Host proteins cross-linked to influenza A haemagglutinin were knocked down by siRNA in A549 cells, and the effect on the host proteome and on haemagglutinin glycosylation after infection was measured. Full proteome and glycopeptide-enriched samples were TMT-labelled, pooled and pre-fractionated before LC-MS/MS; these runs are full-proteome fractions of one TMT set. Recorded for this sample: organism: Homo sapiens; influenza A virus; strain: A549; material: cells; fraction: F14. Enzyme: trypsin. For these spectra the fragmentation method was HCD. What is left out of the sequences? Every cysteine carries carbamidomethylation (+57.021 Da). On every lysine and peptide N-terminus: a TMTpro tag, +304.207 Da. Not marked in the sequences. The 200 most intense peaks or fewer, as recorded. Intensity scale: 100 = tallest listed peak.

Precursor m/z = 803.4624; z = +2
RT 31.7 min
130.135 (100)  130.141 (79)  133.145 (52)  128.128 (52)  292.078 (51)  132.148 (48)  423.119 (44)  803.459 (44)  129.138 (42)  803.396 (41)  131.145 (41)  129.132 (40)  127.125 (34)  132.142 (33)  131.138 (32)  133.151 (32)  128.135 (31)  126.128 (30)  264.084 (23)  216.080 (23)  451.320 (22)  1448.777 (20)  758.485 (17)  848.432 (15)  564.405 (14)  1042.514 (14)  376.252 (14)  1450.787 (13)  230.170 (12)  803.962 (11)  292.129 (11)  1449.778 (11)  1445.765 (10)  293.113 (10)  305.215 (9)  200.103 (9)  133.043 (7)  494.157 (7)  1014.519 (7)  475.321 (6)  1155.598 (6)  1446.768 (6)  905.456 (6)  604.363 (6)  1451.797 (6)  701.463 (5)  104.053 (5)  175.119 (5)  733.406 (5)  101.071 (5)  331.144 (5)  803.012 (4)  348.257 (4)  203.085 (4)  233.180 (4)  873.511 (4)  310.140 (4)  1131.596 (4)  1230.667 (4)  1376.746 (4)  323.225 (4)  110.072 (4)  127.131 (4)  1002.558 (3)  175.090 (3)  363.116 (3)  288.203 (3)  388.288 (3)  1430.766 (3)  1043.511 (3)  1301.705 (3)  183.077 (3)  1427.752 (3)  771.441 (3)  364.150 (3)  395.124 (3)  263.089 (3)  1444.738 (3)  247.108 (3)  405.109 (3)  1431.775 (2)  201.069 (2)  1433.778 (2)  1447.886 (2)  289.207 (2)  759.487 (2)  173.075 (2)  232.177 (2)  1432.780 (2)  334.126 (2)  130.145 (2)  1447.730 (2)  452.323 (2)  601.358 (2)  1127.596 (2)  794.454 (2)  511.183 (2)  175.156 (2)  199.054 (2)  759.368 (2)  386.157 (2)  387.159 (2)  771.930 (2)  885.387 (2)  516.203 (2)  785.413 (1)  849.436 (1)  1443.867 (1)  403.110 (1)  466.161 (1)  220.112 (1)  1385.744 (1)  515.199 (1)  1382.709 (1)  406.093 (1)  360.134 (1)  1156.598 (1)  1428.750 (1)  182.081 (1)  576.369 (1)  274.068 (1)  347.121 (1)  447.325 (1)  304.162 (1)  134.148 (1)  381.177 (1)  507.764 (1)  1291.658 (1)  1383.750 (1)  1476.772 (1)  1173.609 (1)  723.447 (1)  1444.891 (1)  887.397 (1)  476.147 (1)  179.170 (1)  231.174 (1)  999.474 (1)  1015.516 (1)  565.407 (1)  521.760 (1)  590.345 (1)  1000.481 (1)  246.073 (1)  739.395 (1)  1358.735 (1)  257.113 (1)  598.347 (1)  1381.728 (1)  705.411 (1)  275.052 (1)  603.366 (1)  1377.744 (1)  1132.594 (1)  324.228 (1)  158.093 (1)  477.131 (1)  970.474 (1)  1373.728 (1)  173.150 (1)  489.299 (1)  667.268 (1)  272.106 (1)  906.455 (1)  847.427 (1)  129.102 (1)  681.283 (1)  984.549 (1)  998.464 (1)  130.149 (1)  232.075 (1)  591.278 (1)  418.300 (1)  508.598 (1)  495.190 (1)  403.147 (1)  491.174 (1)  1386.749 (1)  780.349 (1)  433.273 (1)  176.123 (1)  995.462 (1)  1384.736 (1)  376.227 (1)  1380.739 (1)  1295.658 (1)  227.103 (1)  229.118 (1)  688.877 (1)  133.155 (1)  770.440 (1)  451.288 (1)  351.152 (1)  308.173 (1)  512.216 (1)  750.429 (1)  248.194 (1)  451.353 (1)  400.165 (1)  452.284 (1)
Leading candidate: AVEEDGHLK (0.99)
Mods: only the fixed ones | Precursor mass error: +5.2 ppm | Explained intensity: 64% | Bond coverage: 8 of 8 | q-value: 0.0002 | Observed mass: 1604.910 Da
Assignments: 110.07 [immonium H], 126.13 [tag reporter], 127.13 [tag reporter], 127.13 [tag reporter], 128.13 [tag reporter], 128.14 [tag reporter], 129.13 [tag reporter], 129.14 [tag reporter], 130.14 [tag reporter], 130.14 [tag reporter], 130.15 [tag reporter], 130.15 [tag reporter], 131.14 [tag reporter], 131.15 [tag reporter], 132.14 [tag reporter], 132.15 [tag reporter], 133.15 [tag reporter], 133.15 [tag reporter], 133.16 [tag reporter], 134.15 [tag reporter], 305.22 [tag ion], 308.17 [GHL internal], 348.26 [a1], 376.25 [b1], 447.33 [a2], 451.32 [y1], 452.32 [y1 M+1], 475.32 [b2], 521.76 [b7^2+], 564.41 [y2], 565.41 [y2 M+1], 576.37 [a3], 604.36 [b3], 701.46 [y3], 705.41 [a4], 733.41 [b4], 758.49 [y4], 759.49 [y4 M+1], 794.45 [prec-H2O^2+], 803.46 [prec^2+], 803.96 [prec^2+ M+1], 848.43 [b5], 849.44 [b5 M+1], 873.51 [y5], 905.46 [b6], 906.46 [b6 M+1], 984.55 [y6-H2O], 1002.56 [y6], 1014.52 [a7], 1015.52 [a7 M+1], 1042.51 [b7], 1043.51 [b7 M+1], 1127.60 [a8], 1131.60 [y7], 1132.59 [y7 M+1], 1155.60 [b8], 1156.60 [b8 M+1], 1230.67 [y8]